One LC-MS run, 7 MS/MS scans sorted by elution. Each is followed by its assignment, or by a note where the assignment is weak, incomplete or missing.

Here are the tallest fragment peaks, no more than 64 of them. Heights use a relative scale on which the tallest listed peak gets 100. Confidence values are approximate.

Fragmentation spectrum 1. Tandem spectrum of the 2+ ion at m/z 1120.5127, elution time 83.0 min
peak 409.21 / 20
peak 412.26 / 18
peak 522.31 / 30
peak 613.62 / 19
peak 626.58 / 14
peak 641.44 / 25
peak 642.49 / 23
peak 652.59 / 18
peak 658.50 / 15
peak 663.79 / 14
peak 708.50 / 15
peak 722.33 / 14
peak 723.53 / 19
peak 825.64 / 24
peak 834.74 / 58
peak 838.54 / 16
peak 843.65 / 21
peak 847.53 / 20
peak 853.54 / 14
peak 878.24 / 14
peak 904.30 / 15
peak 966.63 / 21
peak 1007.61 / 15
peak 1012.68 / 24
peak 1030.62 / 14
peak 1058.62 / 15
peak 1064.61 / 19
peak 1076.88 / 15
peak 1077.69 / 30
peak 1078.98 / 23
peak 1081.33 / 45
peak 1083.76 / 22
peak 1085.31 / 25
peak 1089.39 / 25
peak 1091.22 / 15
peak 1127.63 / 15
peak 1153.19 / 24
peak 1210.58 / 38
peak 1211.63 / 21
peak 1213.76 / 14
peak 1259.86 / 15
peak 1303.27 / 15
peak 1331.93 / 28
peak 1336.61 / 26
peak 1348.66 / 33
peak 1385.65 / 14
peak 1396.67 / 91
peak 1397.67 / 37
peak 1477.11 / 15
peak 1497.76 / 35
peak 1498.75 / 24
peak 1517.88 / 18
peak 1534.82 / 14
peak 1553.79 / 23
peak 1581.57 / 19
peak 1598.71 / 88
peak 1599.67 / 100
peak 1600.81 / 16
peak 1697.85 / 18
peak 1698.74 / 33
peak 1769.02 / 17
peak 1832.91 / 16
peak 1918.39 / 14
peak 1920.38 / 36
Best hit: LEEVAVTTGEEDEDSLLDM(+15.99)K as its M+1 isotope
Certainty: 0.99
Lower-ranked matches: none in contention
Modified residues: oxidation on M19
Formula: C92H151N21O41S
Monoisotopic mass: 2238.0097 Da
Backbone bonds with an ion: 10 of 19
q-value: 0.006
Precursor neutral mass: 2239.011 Da (M+1 peak)
Fragment assignments:
peak 409.21 / 20 [y3]
peak 412.26 / 18 [?]
peak 522.31 / 30 [y4]
peak 613.62 / 19 [?]
peak 626.58 / 14 [?]
peak 641.44 / 25 [b6]
peak 642.49 / 23 [?]
peak 652.59 / 18 [?]
peak 658.50 / 15 [?]
peak 663.79 / 14 [?]
peak 708.50 / 15 [?]
peak 722.33 / 14 [y6]
peak 723.53 / 19 [?]
peak 825.64 / 24 [?]
peak 834.74 / 58 [?]
peak 838.54 / 16 [?]
peak 843.65 / 21 [?]
peak 847.53 / 20 [?]
peak 853.54 / 14 [?]
peak 878.24 / 14 [?]
peak 904.30 / 15 [?]
peak 966.63 / 21 [y8]
peak 1007.61 / 15 [?]
peak 1012.68 / 24 [?]
peak 1030.62 / 14 [?]
peak 1058.62 / 15 [?]
peak 1064.61 / 19 [?]
peak 1076.88 / 15 [?]
peak 1077.69 / 30 [?]
peak 1078.98 / 23 [?]
peak 1081.33 / 45 [y9]
peak 1083.76 / 22 [?]
peak 1085.31 / 25 [?]
peak 1089.39 / 25 [?]
peak 1091.22 / 15 [?]
peak 1127.63 / 15 [?]
peak 1153.19 / 24 [?]
peak 1210.58 / 38 [y10]
peak 1211.63 / 21 [y10+i]
peak 1213.76 / 14 [?]
peak 1259.86 / 15 [?]
peak 1303.27 / 15 [?]
peak 1331.93 / 28 [?]
peak 1336.61 / 26 [?]
peak 1348.66 / 33 [?]
peak 1385.65 / 14 [?]
peak 1396.67 / 91 [y12]
peak 1397.67 / 37 [y12+i]
peak 1477.11 / 15 [?]
peak 1497.76 / 35 [y13]
peak 1498.75 / 24 [y13+i]
peak 1517.88 / 18 [?]
peak 1534.82 / 14 [?]
peak 1553.79 / 23 [?]
peak 1581.57 / 19 [?]
peak 1598.71 / 88 [y14]
peak 1599.67 / 100 [y14+i]
peak 1600.81 / 16 [?]
peak 1697.85 / 18 [y15]
peak 1698.74 / 33 [?]
peak 1769.02 / 17 [?]
peak 1832.91 / 16 [?]
peak 1918.39 / 14 [?]
peak 1920.38 / 36 [?]

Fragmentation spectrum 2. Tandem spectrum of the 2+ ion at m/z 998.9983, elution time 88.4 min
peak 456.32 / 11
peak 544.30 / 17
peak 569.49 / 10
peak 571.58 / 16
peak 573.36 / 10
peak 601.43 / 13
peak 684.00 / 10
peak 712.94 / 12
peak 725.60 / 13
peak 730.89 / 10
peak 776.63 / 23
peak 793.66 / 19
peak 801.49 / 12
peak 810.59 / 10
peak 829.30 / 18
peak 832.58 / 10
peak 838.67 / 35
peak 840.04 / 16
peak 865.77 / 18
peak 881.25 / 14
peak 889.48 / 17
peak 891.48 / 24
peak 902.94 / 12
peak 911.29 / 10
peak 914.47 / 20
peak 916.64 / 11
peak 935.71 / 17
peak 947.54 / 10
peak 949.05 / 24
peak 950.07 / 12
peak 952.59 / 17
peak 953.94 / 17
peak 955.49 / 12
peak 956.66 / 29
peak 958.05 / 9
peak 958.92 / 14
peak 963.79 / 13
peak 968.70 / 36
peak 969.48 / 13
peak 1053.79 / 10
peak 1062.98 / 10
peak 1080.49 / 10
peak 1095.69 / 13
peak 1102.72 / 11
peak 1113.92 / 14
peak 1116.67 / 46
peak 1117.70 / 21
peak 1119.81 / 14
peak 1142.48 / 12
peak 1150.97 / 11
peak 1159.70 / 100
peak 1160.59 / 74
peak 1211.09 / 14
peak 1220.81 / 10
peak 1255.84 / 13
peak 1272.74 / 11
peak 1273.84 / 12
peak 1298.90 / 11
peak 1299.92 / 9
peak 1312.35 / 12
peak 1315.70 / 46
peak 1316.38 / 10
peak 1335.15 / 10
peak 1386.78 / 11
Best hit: YYEILGVPK(+43.01)DASQDDLK
Certainty: 0.35
Lower-ranked matches: other 0.65
Precursor neutral mass: 1995.982 Da
Fragment assignments:
peak 456.32 / 11 [b3]
peak 544.30 / 17 [?]
peak 569.49 / 10 [b4]
peak 571.58 / 16 [?]
peak 573.36 / 10 [?]
peak 601.43 / 13 [y5-NH3]
peak 684.00 / 10 [?]
peak 712.94 / 12 [?]
peak 725.60 / 13 [?]
peak 730.89 / 10 [?]
peak 776.63 / 23 [y7]
peak 793.66 / 19 [?]
peak 801.49 / 12 [?]
peak 810.59 / 10 [a7]
peak 829.30 / 18 [?]
peak 832.58 / 10 [?]
peak 838.67 / 35 [b7]
peak 840.04 / 16 [?]
peak 865.77 / 18 [?]
peak 881.25 / 14 [?]
peak 889.48 / 17 [?]
peak 891.48 / 24 [y8]
peak 902.94 / 12 [?]
peak 911.29 / 10 [?]
peak 914.47 / 20 [?]
peak 916.64 / 11 [?]
peak 935.71 / 17 [b8]
peak 947.54 / 10 [?]
peak 949.05 / 24 [?]
peak 950.07 / 12 [?]
peak 952.59 / 17 [?]
peak 953.94 / 17 [?]
peak 955.49 / 12 [?]
peak 956.66 / 29 [?]
peak 958.05 / 9 [?]
peak 958.92 / 14 [?]
peak 963.79 / 13 [?]
peak 968.70 / 36 [?]
peak 969.48 / 13 [?]
peak 1053.79 / 10 [?]
peak 1062.98 / 10 [?]
peak 1080.49 / 10 [?]
peak 1095.69 / 13 [?]
peak 1102.72 / 11 [?]
peak 1113.92 / 14 [?]
peak 1116.67 / 46 [?]
peak 1117.70 / 21 [?]
peak 1119.81 / 14 [?]
peak 1142.48 / 12 [?]
peak 1150.97 / 11 [?]
peak 1159.70 / 100 [y10]
peak 1160.59 / 74 [y10+i]
peak 1211.09 / 14 [?]
peak 1220.81 / 10 [?]
peak 1255.84 / 13 [?]
peak 1272.74 / 11 [?]
peak 1273.84 / 12 [?]
peak 1298.90 / 11 [?]
peak 1299.92 / 9 [?]
peak 1312.35 / 12 [?]
peak 1315.70 / 46 [y12]
peak 1316.38 / 10 [?]
peak 1335.15 / 10 [?]
peak 1386.78 / 11 [?]

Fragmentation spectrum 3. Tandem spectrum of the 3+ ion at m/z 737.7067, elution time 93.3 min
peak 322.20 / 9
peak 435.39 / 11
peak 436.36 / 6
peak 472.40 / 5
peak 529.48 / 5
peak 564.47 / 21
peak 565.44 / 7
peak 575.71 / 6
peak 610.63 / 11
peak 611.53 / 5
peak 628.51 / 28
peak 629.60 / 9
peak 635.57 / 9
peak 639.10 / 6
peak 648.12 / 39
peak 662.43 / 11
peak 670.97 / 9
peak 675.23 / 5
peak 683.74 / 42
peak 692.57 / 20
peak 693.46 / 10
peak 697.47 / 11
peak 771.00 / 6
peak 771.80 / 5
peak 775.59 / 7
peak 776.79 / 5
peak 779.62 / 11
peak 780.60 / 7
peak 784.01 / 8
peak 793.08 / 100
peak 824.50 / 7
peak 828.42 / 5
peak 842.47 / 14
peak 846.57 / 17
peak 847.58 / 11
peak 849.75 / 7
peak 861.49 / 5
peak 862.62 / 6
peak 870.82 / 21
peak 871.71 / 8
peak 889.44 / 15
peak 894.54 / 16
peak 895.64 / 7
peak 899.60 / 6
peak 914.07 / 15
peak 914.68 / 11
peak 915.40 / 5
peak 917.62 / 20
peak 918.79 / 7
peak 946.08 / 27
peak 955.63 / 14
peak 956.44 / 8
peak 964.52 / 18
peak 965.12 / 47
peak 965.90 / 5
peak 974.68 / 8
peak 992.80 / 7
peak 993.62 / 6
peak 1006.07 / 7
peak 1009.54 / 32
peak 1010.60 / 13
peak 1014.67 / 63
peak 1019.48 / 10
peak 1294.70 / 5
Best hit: ALVTSGVFAAGGK(+43.01)DDSGAELFR
Certainty: 0.90
Lower-ranked matches: none in contention
Modified residues: carbamylation on K13
Formula: C96H151N27O33
Monoisotopic mass: 2210.0968 Da
Backbone bonds with an ion: 18 of 21
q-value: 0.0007
Precursor neutral mass: 2210.098 Da
Fragment assignments:
peak 322.20 / 9 [y2]
peak 435.39 / 11 [y3]
peak 436.36 / 6 [?]
peak 472.40 / 5 [b5]
peak 529.48 / 5 [b6]
peak 564.47 / 21 [y4]
peak 565.44 / 7 [y4+i]
peak 575.71 / 6 [?]
peak 610.63 / 11 [?]
peak 611.53 / 5 [?]
peak 628.51 / 28 [b7]
peak 629.60 / 9 [b7+i]
peak 635.57 / 9 [y5]
peak 639.10 / 6 [?]
peak 648.12 / 39 [y12(2+)]
peak 662.43 / 11 [?]
peak 670.97 / 9 [?]
peak 675.23 / 5 [?]
peak 683.74 / 42 [y13(2+)]
peak 692.57 / 20 [y6]
peak 693.46 / 10 [y6+i]
peak 697.47 / 11 [?]
peak 771.00 / 6 [?]
peak 771.80 / 5 [?]
peak 775.59 / 7 [b8]
peak 776.79 / 5 [?]
peak 779.62 / 11 [y7]
peak 780.60 / 7 [y7+i]
peak 784.01 / 8 [?]
peak 793.08 / 100 [?]
peak 824.50 / 7 [b18(2+)]
peak 828.42 / 5 [?]
peak 842.47 / 14 [?]
peak 846.57 / 17 [b9]
peak 847.58 / 11 [b9+i]
peak 849.75 / 7 [?]
peak 861.49 / 5 [y17-H2O(2+)]
peak 862.62 / 6 [?]
peak 870.82 / 21 [y17(2+)]
peak 871.71 / 8 [?]
peak 889.44 / 15 [?]
peak 894.54 / 16 [y8]
peak 895.64 / 7 [y8+i]
peak 899.60 / 6 [b10-H2O]
peak 914.07 / 15 [y18(2+)]
peak 914.68 / 11 [?]
peak 915.40 / 5 [?]
peak 917.62 / 20 [b10]
peak 918.79 / 7 [b10+i]
peak 946.08 / 27 [?]
peak 955.63 / 14 [y19-H2O(2+)]
peak 956.44 / 8 [?]
peak 964.52 / 18 [y19(2+)]
peak 965.12 / 47 [?]
peak 965.90 / 5 [?]
peak 974.68 / 8 [b11]
peak 992.80 / 7 [?]
peak 993.62 / 6 [?]
peak 1006.07 / 7 [?]
peak 1009.54 / 32 [y9]
peak 1010.60 / 13 [y9+i]
peak 1014.67 / 63 [?]
peak 1019.48 / 10 [b21(2+)]
peak 1294.70 / 5 [y12]

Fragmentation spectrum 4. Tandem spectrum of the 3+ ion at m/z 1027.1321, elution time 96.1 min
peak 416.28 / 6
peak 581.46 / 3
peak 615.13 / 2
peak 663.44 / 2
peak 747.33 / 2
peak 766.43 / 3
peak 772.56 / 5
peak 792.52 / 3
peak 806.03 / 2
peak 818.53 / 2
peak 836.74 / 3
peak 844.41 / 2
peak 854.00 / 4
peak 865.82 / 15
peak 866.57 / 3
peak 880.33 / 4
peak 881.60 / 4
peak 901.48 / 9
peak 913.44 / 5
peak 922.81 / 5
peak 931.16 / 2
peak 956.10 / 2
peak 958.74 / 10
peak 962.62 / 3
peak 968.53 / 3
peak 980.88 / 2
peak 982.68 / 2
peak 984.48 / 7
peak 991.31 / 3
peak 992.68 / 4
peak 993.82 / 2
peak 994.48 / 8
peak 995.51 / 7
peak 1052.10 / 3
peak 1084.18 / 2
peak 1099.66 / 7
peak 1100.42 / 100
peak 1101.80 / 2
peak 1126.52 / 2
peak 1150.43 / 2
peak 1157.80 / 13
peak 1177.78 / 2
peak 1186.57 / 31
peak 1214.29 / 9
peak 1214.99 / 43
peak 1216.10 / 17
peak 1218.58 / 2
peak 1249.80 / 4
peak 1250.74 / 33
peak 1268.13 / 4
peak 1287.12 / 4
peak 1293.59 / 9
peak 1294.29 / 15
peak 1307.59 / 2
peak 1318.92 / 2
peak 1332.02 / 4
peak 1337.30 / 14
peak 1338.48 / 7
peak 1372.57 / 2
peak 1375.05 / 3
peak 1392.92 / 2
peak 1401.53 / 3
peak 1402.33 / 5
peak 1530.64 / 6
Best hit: YLESSAGGDPDAADADAEDEADRLLDQIR as its M+1 isotope
Certainty: 0.98
Lower-ranked matches: none in contention
Modified residues: none
Formula: C126H196N36O54
Monoisotopic mass: 3077.3698 Da
Backbone bonds with an ion: 10 of 28
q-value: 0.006
Precursor neutral mass: 3078.374 Da (M+1 peak)
Fragment assignments:
peak 416.28 / 6 [y3]
peak 581.46 / 3 [?]
peak 615.13 / 2 [?]
peak 663.44 / 2 [?]
peak 747.33 / 2 [b8-H2O]
peak 766.43 / 3 [?]
peak 772.56 / 5 [?]
peak 792.52 / 3 [?]
peak 806.03 / 2 [?]
peak 818.53 / 2 [?]
peak 836.74 / 3 [?]
peak 844.41 / 2 [?]
peak 854.00 / 4 [?]
peak 865.82 / 15 [y15(2+)]
peak 866.57 / 3 [?]
peak 880.33 / 4 [b9]
peak 881.60 / 4 [?]
peak 901.48 / 9 [?]
peak 913.44 / 5 [y7]
peak 922.81 / 5 [?]
peak 931.16 / 2 [?]
peak 956.10 / 2 [?]
peak 958.74 / 10 [y17(2+)]
peak 962.62 / 3 [?]
peak 968.53 / 3 [?]
peak 980.88 / 2 [?]
peak 982.68 / 2 [?]
peak 984.48 / 7 [?]
peak 991.31 / 3 [?]
peak 992.68 / 4 [?]
peak 993.82 / 2 [?]
peak 994.48 / 8 [?]
peak 995.51 / 7 [?]
peak 1052.10 / 3 [?]
peak 1084.18 / 2 [?]
peak 1099.66 / 7 [y9]
peak 1100.42 / 100 [y20(2+)]
peak 1101.80 / 2 [?]
peak 1126.52 / 2 [?]
peak 1150.43 / 2 [?]
peak 1157.80 / 13 [y21(2+)]
peak 1177.78 / 2 [?]
peak 1186.57 / 31 [?]
peak 1214.29 / 9 [?]
peak 1214.99 / 43 [y23(2+)]
peak 1216.10 / 17 [?]
peak 1218.58 / 2 [?]
peak 1249.80 / 4 [?]
peak 1250.74 / 33 [?]
peak 1268.13 / 4 [?]
peak 1287.12 / 4 [?]
peak 1293.59 / 9 [y25(2+)]
peak 1294.29 / 15 [?]
peak 1307.59 / 2 [?]
peak 1318.92 / 2 [?]
peak 1332.02 / 4 [?]
peak 1337.30 / 14 [y26(2+)]
peak 1338.48 / 7 [?]
peak 1372.57 / 2 [?]
peak 1375.05 / 3 [?]
peak 1392.92 / 2 [?]
peak 1401.53 / 3 [?]
peak 1402.33 / 5 [?]
peak 1530.64 / 6 [?]

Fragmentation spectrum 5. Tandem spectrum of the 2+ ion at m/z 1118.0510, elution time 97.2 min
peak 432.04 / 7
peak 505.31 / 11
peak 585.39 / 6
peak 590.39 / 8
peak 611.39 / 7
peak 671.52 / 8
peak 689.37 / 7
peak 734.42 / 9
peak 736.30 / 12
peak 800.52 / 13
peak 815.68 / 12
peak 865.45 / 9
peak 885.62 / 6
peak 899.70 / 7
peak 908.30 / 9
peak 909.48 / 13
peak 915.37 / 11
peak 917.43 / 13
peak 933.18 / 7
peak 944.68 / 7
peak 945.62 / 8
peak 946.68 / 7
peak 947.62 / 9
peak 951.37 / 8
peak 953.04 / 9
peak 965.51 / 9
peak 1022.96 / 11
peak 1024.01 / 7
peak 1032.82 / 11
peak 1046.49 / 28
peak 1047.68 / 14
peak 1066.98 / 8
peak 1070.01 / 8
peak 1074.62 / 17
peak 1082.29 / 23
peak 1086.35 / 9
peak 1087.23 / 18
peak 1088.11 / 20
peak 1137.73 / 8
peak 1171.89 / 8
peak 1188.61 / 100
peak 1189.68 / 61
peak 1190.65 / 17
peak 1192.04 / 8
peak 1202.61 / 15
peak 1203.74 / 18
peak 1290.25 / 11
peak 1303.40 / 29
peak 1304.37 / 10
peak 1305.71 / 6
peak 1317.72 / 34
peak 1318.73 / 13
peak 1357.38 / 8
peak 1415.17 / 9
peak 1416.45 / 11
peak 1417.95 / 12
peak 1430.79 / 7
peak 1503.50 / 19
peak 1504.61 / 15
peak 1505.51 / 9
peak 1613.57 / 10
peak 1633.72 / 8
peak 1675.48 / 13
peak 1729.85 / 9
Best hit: VEAM(+15.99)IEDLEPFEGQALLDAK as its M+1 isotope
Certainty: 0.90
Lower-ranked matches: none in contention
Modified residues: oxidation on M4
Formula: C98H156N22O35S
Monoisotopic mass: 2233.0824 Da
Backbone bonds with an ion: 5 of 19
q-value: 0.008
Precursor neutral mass: 2234.087 Da (M+1 peak)
Fragment assignments:
peak 432.04 / 7 [?]
peak 505.31 / 11 [?]
peak 585.39 / 6 [?]
peak 590.39 / 8 [?]
peak 611.39 / 7 [?]
peak 671.52 / 8 [?]
peak 689.37 / 7 [b6]
peak 734.42 / 9 [?]
peak 736.30 / 12 [?]
peak 800.52 / 13 [?]
peak 815.68 / 12 [?]
peak 865.45 / 9 [?]
peak 885.62 / 6 [y16-H2O(2+)]
peak 899.70 / 7 [?]
peak 908.30 / 9 [?]
peak 909.48 / 13 [?]
peak 915.37 / 11 [?]
peak 917.43 / 13 [b8]
peak 933.18 / 7 [?]
peak 944.68 / 7 [y9]
peak 945.62 / 8 [?]
peak 946.68 / 7 [?]
peak 947.62 / 9 [?]
peak 951.37 / 8 [?]
peak 953.04 / 9 [?]
peak 965.51 / 9 [?]
peak 1022.96 / 11 [?]
peak 1024.01 / 7 [?]
peak 1032.82 / 11 [?]
peak 1046.49 / 28 [b9]
peak 1047.68 / 14 [b9+i]
peak 1066.98 / 8 [?]
peak 1070.01 / 8 [?]
peak 1074.62 / 17 [?]
peak 1082.29 / 23 [?]
peak 1086.35 / 9 [?]
peak 1087.23 / 18 [?]
peak 1088.11 / 20 [?]
peak 1137.73 / 8 [?]
peak 1171.89 / 8 [?]
peak 1188.61 / 100 [y11]
peak 1189.68 / 61 [y11+i]
peak 1190.65 / 17 [?]
peak 1192.04 / 8 [?]
peak 1202.61 / 15 [?]
peak 1203.74 / 18 [?]
peak 1290.25 / 11 [?]
peak 1303.40 / 29 [?]
peak 1304.37 / 10 [?]
peak 1305.71 / 6 [?]
peak 1317.72 / 34 [y12]
peak 1318.73 / 13 [y12+i]
peak 1357.38 / 8 [?]
peak 1415.17 / 9 [?]
peak 1416.45 / 11 [?]
peak 1417.95 / 12 [?]
peak 1430.79 / 7 [y13]
peak 1503.50 / 19 [?]
peak 1504.61 / 15 [?]
peak 1505.51 / 9 [?]
peak 1613.57 / 10 [?]
peak 1633.72 / 8 [?]
peak 1675.48 / 13 [?]
peak 1729.85 / 9 [?]

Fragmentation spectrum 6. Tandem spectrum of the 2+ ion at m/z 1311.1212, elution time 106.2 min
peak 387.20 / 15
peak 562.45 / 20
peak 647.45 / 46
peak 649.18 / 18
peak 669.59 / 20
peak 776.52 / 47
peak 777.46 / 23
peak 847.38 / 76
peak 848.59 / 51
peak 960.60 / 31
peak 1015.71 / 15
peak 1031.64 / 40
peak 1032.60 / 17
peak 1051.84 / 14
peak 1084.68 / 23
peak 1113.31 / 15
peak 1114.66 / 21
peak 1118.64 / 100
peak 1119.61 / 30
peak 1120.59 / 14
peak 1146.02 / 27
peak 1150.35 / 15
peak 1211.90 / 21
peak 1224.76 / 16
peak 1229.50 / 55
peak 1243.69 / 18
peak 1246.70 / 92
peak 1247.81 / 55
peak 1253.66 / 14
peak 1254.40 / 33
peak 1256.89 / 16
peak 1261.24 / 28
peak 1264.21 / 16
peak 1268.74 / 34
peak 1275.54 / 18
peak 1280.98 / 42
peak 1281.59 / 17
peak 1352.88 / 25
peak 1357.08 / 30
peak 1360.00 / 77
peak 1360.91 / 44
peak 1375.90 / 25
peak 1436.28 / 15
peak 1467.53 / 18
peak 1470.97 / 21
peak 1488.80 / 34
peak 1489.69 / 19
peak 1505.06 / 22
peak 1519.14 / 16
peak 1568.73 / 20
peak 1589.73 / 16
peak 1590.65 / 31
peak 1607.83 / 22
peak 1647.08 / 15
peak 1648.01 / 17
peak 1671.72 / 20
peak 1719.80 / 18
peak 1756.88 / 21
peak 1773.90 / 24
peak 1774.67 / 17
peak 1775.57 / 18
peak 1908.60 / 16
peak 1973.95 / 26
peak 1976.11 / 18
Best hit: AIELDTESDGTEIQSALAEWTGQR as its M+1 isotope
Certainty: 0.98
Lower-ranked matches: none in contention
Modified residues: none
Formula: C110H174N30O44
Monoisotopic mass: 2619.2300 Da
Backbone bonds with an ion: 10 of 23
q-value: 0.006
Precursor neutral mass: 2620.228 Da (M+1 peak)
Fragment assignments:
peak 387.20 / 15 [?]
peak 562.45 / 20 [?]
peak 647.45 / 46 [y5]
peak 649.18 / 18 [?]
peak 669.59 / 20 [?]
peak 776.52 / 47 [y6]
peak 777.46 / 23 [y6+i]
peak 847.38 / 76 [y7]
peak 848.59 / 51 [?]
peak 960.60 / 31 [y8]
peak 1015.71 / 15 [?]
peak 1031.64 / 40 [y9]
peak 1032.60 / 17 [y9+i]
peak 1051.84 / 14 [?]
peak 1084.68 / 23 [?]
peak 1113.31 / 15 [?]
peak 1114.66 / 21 [b11-H2O]
peak 1118.64 / 100 [y10]
peak 1119.61 / 30 [y10+i]
peak 1120.59 / 14 [?]
peak 1146.02 / 27 [?]
peak 1150.35 / 15 [?]
peak 1211.90 / 21 [?]
peak 1224.76 / 16 [?]
peak 1229.50 / 55 [?]
peak 1243.69 / 18 [b12-H2O]
peak 1246.70 / 92 [y11]
peak 1247.81 / 55 [y11+i]
peak 1253.66 / 14 [?]
peak 1254.40 / 33 [?]
peak 1256.89 / 16 [?]
peak 1261.24 / 28 [?]
peak 1264.21 / 16 [?]
peak 1268.74 / 34 [?]
peak 1275.54 / 18 [?]
peak 1280.98 / 42 [?]
peak 1281.59 / 17 [?]
peak 1352.88 / 25 [?]
peak 1357.08 / 30 [?]
peak 1360.00 / 77 [y12]
peak 1360.91 / 44 [y12+i]
peak 1375.90 / 25 [?]
peak 1436.28 / 15 [?]
peak 1467.53 / 18 [?]
peak 1470.97 / 21 [?]
peak 1488.80 / 34 [y13]
peak 1489.69 / 19 [y13+i]
peak 1505.06 / 22 [?]
peak 1519.14 / 16 [?]
peak 1568.73 / 20 [?]
peak 1589.73 / 16 [b15 or y14]
peak 1590.65 / 31 [?]
peak 1607.83 / 22 [?]
peak 1647.08 / 15 [y15]
peak 1648.01 / 17 [y15+i]
peak 1671.72 / 20 [?]
peak 1719.80 / 18 [?]
peak 1756.88 / 21 [b17-NH3]
peak 1773.90 / 24 [b17]
peak 1774.67 / 17 [?]
peak 1775.57 / 18 [?]
peak 1908.60 / 16 [?]
peak 1973.95 / 26 [b19]
peak 1976.11 / 18 [?]

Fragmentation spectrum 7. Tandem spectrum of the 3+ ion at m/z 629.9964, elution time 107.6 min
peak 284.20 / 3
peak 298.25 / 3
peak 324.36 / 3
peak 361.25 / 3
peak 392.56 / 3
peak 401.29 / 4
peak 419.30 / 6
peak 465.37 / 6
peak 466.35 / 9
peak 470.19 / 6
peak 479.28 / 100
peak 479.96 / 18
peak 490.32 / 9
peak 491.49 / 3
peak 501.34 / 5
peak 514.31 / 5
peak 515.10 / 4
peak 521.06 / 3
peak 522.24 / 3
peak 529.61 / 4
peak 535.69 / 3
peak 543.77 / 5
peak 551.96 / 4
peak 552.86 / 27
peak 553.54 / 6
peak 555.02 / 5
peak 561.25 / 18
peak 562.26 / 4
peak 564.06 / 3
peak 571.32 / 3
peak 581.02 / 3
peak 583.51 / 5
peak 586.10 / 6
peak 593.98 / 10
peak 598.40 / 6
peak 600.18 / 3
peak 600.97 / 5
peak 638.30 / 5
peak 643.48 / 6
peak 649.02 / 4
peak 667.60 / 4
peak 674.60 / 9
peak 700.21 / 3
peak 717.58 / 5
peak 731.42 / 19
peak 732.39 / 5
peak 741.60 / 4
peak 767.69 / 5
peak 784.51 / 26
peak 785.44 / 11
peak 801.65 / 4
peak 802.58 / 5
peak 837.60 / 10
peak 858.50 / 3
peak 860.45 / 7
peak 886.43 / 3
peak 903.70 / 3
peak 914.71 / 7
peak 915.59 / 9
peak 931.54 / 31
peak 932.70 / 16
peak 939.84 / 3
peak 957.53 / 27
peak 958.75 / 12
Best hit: K(+43.01)EIALWFPEGIAEWR
Certainty: 0.55
Lower-ranked matches: (+43.01)-KEIALWFPEGIAEWR 0.30; other 0.15
Precursor neutral mass: 1886.967 Da
Fragment assignments for the first candidate:
peak 284.20 / 3 [b2-NH3]
peak 298.25 / 3 [?]
peak 324.36 / 3 [?]
peak 361.25 / 3 [y2]
peak 392.56 / 3 [?]
peak 401.29 / 4 [?]
peak 419.30 / 6 [?]
peak 465.37 / 6 [?]
peak 466.35 / 9 [b7(2+)]
peak 470.19 / 6 [?]
peak 479.28 / 100 [y8(2+)]
peak 479.96 / 18 [?]
peak 490.32 / 9 [y3]
peak 491.49 / 3 [y3+i]
peak 501.34 / 5 [?]
peak 514.31 / 5 [?]
peak 515.10 / 4 [?]
peak 521.06 / 3 [?]
peak 522.24 / 3 [?]
peak 529.61 / 4 [?]
peak 535.69 / 3 [?]
peak 543.77 / 5 [?]
peak 551.96 / 4 [?]
peak 552.86 / 27 [y9(2+)]
peak 553.54 / 6 [?]
peak 555.02 / 5 [?]
peak 561.25 / 18 [y4]
peak 562.26 / 4 [y4+i]
peak 564.06 / 3 [?]
peak 571.32 / 3 [?]
peak 581.02 / 3 [?]
peak 583.51 / 5 [?]
peak 586.10 / 6 [?]
peak 593.98 / 10 [?]
peak 598.40 / 6 [b5]
peak 600.18 / 3 [?]
peak 600.97 / 5 [?]
peak 638.30 / 5 [?]
peak 643.48 / 6 [?]
peak 649.02 / 4 [?]
peak 667.60 / 4 [?]
peak 674.60 / 9 [?]
peak 700.21 / 3 [?]
peak 717.58 / 5 [?]
peak 731.42 / 19 [y6]
peak 732.39 / 5 [y6+i]
peak 741.60 / 4 [?]
peak 767.69 / 5 [?]
peak 784.51 / 26 [b6]
peak 785.44 / 11 [b6+i]
peak 801.65 / 4 [?]
peak 802.58 / 5 [?]
peak 837.60 / 10 [?]
peak 858.50 / 3 [?]
peak 860.45 / 7 [y7]
peak 886.43 / 3 [?]
peak 903.70 / 3 [?]
peak 914.71 / 7 [?]
peak 915.59 / 9 [?]
peak 931.54 / 31 [b7]
peak 932.70 / 16 [b7+i]
peak 939.84 / 3 [?]
peak 957.53 / 27 [y8]
peak 958.75 / 12 [?]

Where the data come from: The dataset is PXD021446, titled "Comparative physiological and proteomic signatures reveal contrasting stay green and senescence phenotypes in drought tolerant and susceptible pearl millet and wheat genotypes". Species in the dataset: Triticum aestivum and [Pennisetum] glaucum subsp. monodii. Recorded for this sample: extract: total protein, SDS-PAGE pre-fractionated, in-gel tryptic digest. The proteins underwent trypsin digestion. MS/MS on LTQ Orbitrap Elite, fragmentation by CID. MS2 resolution: low (0.5 m/z tolerance).